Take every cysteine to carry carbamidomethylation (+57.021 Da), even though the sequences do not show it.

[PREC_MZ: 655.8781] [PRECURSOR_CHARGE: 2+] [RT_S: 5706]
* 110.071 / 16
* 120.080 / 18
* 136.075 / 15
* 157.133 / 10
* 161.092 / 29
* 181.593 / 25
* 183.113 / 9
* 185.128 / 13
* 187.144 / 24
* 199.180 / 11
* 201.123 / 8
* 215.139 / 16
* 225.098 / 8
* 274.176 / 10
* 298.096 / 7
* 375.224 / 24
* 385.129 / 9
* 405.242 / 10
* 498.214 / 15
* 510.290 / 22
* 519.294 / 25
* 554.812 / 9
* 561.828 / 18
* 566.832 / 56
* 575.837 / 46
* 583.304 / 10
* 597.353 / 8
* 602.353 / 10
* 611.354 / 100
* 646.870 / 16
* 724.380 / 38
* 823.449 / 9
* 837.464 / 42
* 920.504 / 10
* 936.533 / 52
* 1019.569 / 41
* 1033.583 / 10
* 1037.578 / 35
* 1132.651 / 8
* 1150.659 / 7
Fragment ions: y2 161.092, y3 274.176, y4 375.224, b6 724.380, b7 837.464, b8 936.533, b9 1037.578, b9^2 519.294, b10 1150.659, b10^2 575.837, b11^2 611.354, b9-H2O 1019.569, b9-H2O^2 510.290, b10-H2O 1132.651, b10-H2O^2 566.832, b11-H2O^2 602.353, a2 199.180, p-H2O^2 646.870, LA-CO internal 157.133, LS-H2O internal 183.113, LA internal 185.128, TL-CO internal 187.144, LS internal 201.123, TL internal 215.139, SH internal 225.098, HC internal 298.096, SHC internal 385.129, LSHC internal 498.214, H immonium 110.071
Possible identities: {"LLSHCLLVTLAA": "98%"}
Modifications: only the fixed ones | Elemental formula: C59H103N15O16S | Calculated monoisotopic mass: 1309.7428 Da | Mass error: -0.9 ppm | Matched intensity: 83% | Backbone bonds with an ion: 6 of 11 | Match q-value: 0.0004 | Specificity: one end was not made by the enzyme

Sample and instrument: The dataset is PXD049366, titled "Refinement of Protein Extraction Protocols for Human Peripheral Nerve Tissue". The sample was sourced from Homo sapiens. Methods study comparing protein extraction protocols for fresh-frozen human sural nerve tissue: 8 M urea versus RIPA buffer, homogenised by Bioruptor sonication or Bullet Blender, plus a combined RIPA-then-urea Bullet Blender protocol. The combined protocol was also applied to different tissue amounts (0.6 to 10 mg) from the same nerve to find the minimum input giving consistent protein identification. The sample: material: sural nerve tissue, fresh frozen; extract: RIPA buffer, Bullet Blender. Peptides were produced with trypsin as the protease. Acquisition: HCD on Orbitrap Eclipse.